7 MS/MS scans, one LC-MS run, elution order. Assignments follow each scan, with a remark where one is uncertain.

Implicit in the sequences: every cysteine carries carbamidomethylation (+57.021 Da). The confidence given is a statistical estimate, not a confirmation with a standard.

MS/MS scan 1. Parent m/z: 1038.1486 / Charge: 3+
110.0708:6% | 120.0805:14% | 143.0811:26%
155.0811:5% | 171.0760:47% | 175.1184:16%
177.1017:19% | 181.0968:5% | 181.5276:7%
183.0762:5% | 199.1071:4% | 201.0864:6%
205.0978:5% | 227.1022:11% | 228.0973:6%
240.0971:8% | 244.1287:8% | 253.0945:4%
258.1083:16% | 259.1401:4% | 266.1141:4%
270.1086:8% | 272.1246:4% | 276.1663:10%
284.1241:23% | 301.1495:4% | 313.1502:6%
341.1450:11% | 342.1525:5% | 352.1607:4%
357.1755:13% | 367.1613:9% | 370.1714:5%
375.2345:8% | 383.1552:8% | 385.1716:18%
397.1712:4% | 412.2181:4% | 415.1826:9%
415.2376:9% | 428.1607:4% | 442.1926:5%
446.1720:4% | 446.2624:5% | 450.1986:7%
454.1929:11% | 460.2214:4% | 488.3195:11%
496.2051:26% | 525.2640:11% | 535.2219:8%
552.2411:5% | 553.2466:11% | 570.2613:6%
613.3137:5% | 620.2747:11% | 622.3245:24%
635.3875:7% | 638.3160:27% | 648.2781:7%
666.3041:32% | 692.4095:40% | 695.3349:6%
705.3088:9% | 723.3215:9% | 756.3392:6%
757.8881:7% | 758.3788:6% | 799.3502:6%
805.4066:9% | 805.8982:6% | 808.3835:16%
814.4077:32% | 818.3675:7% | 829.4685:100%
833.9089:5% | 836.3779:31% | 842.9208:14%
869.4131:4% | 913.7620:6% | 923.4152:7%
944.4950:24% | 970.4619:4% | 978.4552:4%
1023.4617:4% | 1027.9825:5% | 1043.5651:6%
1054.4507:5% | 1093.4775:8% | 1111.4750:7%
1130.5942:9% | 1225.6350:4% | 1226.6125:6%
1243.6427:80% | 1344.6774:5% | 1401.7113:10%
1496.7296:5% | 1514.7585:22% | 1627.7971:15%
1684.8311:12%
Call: GFP(+15.99)GP(+15.99)P(+15.99)GPDGLP(+15.99)GSMGP(+15.99)P(+15.99)GTP(+15.99)SVDHGFLVTR [20%]; GFP(+15.99)GPP(+15.99)GP(+15.99)DGLP(+15.99)GSMGP(+15.99)P(+15.99)GTP(+15.99)SVDHGFLVTR [20%]; GFP(+15.99)GPP(+15.99)GPDGLP(+15.99)GSM(+15.99)GP(+15.99)P(+15.99)GTP(+15.99)SVDHGFLVTR [20%]; something else [40%]
Fragment matches for the first candidate: [(175.1184, "y1"), (276.1663, "y2"), (375.2345, "y3"), (488.3195, "y4"), (635.3875, "y5"), (692.4095, "y6"), (829.4685, "y7"), (415.2376, "y7²⁺"), (944.4950, "y8"), (1043.5651, "y9"), (1130.5942, "y10"), (1243.6427, "y11"), (622.3245, "y11²⁺"), (1401.7113, "y13"), (1514.7585, "y14"), (757.8881, "y14²⁺"), (1627.7971, "y15"), (814.4077, "y15²⁺"), (1684.8311, "y16"), (842.9208, "y16²⁺"), (205.0978, "b2"), (259.1401, "y2-NH3"), (1225.6350, "y11-H2O"), (1226.6125, "y11-NH3"), (613.3137, "y11-H2O²⁺"), (805.4066, "y15-H2O²⁺"), (805.8982, "y15-NH3²⁺"), (833.9089, "y16-H2O²⁺"), (1027.9825, "y20-H2O²⁺"), (177.1017, "a2"), (143.0811, "int. P(+15.99)G-CO"), (155.0811, "int. GP"), (171.0760, "int. P(+15.99)G"), (183.0762, "int. P(+15.99)S-H2O"), (199.1071, "int. P(+15.99)P(+15.99)-CO"), (201.0864, "int. P(+15.99)S"), (227.1022, "int. P(+15.99)P(+15.99)"), (240.0971, "int. P(+15.99)GS-H2O"), (253.0945, "int. DH"), (258.1083, "int. P(+15.99)GS"), (270.1086, "int. GPD"), (272.1246, "int. P(+15.99)GT"), (284.1241, "int. P(+15.99)GP(+15.99)"), (341.1450, "int. GP(+15.99)P(+15.99)G"), (352.1607, "int. VDH"), (383.1552, "int. P(+15.99)GPD"), (385.1716, "int. P(+15.99)P(+15.99)GT"), (397.1712, "int. P(+15.99)GP(+15.99)P(+15.99)"), (415.1826, "int. P(+15.99)SVD"), (446.1720, "int. P(+15.99)GSMG"), (454.1929, "int. P(+15.99)GP(+15.99)P(+15.99)G"), (496.2051, "int. P(+15.99)P(+15.99)GPD"), (552.2411, "int. P(+15.99)SVDH"), (110.0708, "Imm-H"), (120.0805, "Imm-F")]

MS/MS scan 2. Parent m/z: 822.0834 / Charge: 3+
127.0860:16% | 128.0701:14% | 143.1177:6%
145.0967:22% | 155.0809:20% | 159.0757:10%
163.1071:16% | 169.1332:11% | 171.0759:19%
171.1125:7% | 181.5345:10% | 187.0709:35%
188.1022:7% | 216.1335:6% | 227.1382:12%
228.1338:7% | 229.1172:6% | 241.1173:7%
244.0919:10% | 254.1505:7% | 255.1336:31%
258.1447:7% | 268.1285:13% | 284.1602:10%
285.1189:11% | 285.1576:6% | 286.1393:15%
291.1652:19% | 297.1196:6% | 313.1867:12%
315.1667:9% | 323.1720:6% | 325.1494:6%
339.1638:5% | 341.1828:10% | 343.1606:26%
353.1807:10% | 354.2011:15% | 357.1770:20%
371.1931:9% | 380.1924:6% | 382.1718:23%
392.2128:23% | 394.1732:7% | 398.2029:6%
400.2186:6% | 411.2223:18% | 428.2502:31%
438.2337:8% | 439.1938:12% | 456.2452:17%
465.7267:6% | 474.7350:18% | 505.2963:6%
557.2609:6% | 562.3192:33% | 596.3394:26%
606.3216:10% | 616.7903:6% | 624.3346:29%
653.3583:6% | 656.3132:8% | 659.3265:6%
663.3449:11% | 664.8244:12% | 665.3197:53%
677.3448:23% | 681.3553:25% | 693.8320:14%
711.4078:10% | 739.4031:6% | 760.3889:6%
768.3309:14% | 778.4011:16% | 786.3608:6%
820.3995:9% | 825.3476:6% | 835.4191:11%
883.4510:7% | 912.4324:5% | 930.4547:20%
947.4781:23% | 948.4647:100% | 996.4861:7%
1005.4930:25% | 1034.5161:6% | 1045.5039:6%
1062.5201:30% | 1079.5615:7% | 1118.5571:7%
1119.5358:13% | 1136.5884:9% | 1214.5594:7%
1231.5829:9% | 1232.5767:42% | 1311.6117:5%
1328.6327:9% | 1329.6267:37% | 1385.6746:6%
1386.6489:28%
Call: none found

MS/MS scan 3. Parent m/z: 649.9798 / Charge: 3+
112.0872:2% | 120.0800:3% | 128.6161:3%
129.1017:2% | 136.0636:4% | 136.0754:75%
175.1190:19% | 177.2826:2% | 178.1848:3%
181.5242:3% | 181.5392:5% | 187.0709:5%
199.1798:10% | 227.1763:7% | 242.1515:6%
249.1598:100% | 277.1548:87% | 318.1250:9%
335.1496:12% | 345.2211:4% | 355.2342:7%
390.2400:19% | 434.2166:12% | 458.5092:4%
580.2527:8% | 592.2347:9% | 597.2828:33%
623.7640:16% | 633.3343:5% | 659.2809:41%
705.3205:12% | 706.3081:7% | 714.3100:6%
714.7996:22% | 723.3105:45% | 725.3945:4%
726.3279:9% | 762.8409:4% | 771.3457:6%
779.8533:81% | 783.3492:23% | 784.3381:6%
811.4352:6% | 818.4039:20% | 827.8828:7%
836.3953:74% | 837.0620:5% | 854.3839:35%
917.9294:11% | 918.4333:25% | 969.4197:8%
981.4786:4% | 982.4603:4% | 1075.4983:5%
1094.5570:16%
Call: unknown

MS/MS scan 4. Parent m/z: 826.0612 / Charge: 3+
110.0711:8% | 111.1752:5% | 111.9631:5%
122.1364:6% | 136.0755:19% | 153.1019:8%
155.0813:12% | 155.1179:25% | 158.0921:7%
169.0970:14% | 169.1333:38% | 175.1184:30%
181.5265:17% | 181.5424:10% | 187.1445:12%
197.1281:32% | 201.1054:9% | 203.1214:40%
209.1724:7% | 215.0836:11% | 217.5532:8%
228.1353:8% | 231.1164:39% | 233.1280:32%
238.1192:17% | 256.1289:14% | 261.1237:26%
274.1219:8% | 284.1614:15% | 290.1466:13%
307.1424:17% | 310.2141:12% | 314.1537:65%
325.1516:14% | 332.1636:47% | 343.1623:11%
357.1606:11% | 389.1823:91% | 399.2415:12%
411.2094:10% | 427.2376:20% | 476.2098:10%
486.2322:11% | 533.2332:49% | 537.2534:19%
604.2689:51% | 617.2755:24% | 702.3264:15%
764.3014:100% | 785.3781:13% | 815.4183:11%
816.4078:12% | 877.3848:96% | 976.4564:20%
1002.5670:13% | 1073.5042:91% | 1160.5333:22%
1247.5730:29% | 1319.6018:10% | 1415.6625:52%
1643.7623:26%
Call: VMTIPYQPMPASSPVICAGGQ(+0.98)DR [98%]
Theoretical neutral mass: 2475.1596 Da
Taxon: Mus musculus
Fragment matches: [(175.1184, "y1"), (290.1466, "y2"), (476.2098, "y4"), (533.2332, "y5"), (604.2689, "y6"), (764.3014, "y7"), (877.3848, "y8"), (976.4564, "y9"), (1073.5042, "y10"), (537.2534, "y10²⁺"), (1160.5333, "y11"), (1247.5730, "y12"), (1415.6625, "y14"), (1643.7623, "y16"), (231.1164, "b2"), (332.1636, "b3"), (158.0921, "y1-NH3"), (314.1537, "b3-H2O"), (427.2376, "b4-H2O"), (815.4183, "b7-H2O"), (816.4078, "b7-NH3"), (203.1214, "a2"), (169.0970, "int. PA"), (169.1333, "int. PV-CO"), (197.1281, "int. PV"), (233.1280, "int. PY-CO"), (238.1192, "int. PAS-H2O"), (256.1289, "int. PAS"), (261.1237, "int. PY"), (274.1219, "int. IC"), (284.1614, "int. SPV"), (310.2141, "int. PVI"), (343.1623, "int. PASS"), (357.1606, "int. QPM"), (389.1823, "int. PYQ"), (486.2322, "int. PYQP"), (617.2755, "int. PYQPM"), (136.0755, "Imm-Y")]

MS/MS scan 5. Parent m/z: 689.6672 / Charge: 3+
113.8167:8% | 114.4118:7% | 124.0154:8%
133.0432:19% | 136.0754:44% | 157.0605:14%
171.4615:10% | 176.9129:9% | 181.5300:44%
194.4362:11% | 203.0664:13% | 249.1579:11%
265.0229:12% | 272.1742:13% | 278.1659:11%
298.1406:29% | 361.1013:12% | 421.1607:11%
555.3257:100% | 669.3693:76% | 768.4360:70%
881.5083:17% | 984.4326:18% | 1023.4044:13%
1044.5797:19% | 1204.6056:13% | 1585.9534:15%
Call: SDPAEYSLCYIVNPVSPR [90%]
Theoretical neutral mass: 2065.9779 Da
Taxon: Mus musculus
Fragment matches: [(272.1742, "y2"), (555.3257, "y5"), (278.1659, "y5²⁺"), (669.3693, "y6"), (768.4360, "y7"), (881.5083, "y8"), (1044.5797, "y9"), (1204.6056, "y10"), (203.0664, "b2"), (1023.4044, "b9"), (298.1406, "int. PAE"), (133.0432, "Imm-C(cam)"), (136.0754, "Imm-Y")]

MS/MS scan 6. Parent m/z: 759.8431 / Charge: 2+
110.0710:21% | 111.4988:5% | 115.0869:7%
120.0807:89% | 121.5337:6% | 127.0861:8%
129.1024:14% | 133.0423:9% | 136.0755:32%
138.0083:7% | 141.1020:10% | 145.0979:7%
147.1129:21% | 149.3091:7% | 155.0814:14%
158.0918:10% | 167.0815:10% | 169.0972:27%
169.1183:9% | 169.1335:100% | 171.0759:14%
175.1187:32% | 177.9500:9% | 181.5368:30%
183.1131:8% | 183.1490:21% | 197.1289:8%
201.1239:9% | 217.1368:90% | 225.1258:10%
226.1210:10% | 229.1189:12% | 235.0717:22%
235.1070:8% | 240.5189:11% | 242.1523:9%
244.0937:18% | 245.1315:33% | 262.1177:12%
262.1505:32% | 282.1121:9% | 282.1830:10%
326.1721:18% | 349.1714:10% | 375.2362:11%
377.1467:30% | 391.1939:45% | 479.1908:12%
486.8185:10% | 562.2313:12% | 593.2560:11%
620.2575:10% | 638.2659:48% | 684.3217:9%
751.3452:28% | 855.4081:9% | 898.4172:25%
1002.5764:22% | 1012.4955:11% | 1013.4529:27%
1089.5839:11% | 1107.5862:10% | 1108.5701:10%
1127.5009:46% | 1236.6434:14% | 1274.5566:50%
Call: LMFNDFLS(+27.99)SSSDK [30%]; LMFNDFLSSS(+27.99)SDK [30%]; LMFNDFLSS(+27.99)SSDK [30%]; something else [10%]
Taxon: Mus musculus
Fragment matches for the first candidate: [(147.1129, "y1"), (349.1714, "y3"), (638.2659, "y6"), (751.3452, "y7"), (898.4172, "y8"), (1013.4529, "y9"), (1127.5009, "y10"), (1274.5566, "y11"), (245.1315, "b2"), (129.1024, "y1-H2O"), (620.2575, "y6-H2O"), (217.1368, "a2"), (377.1467, "int. FND"), (120.0807, "Imm-F")]

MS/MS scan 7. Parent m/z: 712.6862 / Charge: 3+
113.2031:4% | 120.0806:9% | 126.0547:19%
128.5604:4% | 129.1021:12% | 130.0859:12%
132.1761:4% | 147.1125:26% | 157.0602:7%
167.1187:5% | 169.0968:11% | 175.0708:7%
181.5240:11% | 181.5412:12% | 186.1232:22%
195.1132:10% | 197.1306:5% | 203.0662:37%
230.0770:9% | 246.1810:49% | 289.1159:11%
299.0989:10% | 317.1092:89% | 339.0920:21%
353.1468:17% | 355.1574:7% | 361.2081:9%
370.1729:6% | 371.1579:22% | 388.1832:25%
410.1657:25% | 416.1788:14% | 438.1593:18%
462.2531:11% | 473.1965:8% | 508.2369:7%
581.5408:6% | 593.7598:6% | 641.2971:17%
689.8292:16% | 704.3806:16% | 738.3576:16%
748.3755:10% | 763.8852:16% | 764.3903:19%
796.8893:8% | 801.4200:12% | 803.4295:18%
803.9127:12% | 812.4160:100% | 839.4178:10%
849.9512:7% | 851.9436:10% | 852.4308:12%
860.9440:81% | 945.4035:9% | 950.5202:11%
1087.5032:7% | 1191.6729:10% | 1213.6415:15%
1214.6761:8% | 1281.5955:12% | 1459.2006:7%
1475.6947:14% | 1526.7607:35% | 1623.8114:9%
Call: SDNVPPPTDLQFVELTDVK + a sodium ion in place of a proton (+21.982 Da) (site open) [90%]
Taxon: Mus musculus
Fragment matches: [(147.1125, "y1"), (246.1810, "y2"), (361.2081, "y3"), (462.2531, "y4"), (704.3806, "y6"), (950.5202, "y8"), (1191.6729, "y10"), (1526.7607, "y13"), (763.8852, "y13²⁺"), (1623.8114, "y14"), (812.4160, "y14²⁺"), (860.9440, "y15²⁺"), (203.0662, "b2"), (317.1092, "b3"), (416.1788, "b4"), (945.4035, "b9"), (129.1021, "y1-H2O"), (130.0859, "y1-NH3"), (803.9127, "y14-NH3²⁺"), (851.9436, "y15-H2O²⁺"), (852.4308, "y15-NH3²⁺"), (299.0989, "b3-H2O"), (175.0708, "a2"), (289.1159, "a3"), (388.1832, "a4"), (167.1187, "int. PP-CO"), (195.1132, "int. PP"), (197.1306, "int. VP"), (230.0770, "int. DN"), (120.0806, "Imm-F"), (764.3903, "y13²⁺ 13C")]

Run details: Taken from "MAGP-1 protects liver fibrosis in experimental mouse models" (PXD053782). Origin (species): Mus musculus. Sample details: material: liver extracellular matrix scaffold; genotype: wild type (Mfap2+/+ littermate); treatment: carbon tetrachloride (CCl4) injection; time: 8 weeks of CCl4; extract: decellularized insoluble matrix, in-solution digest. Cleaved with trypsin. The instrument was LTQ Orbitrap Elite, and the fragmentation method was HCD.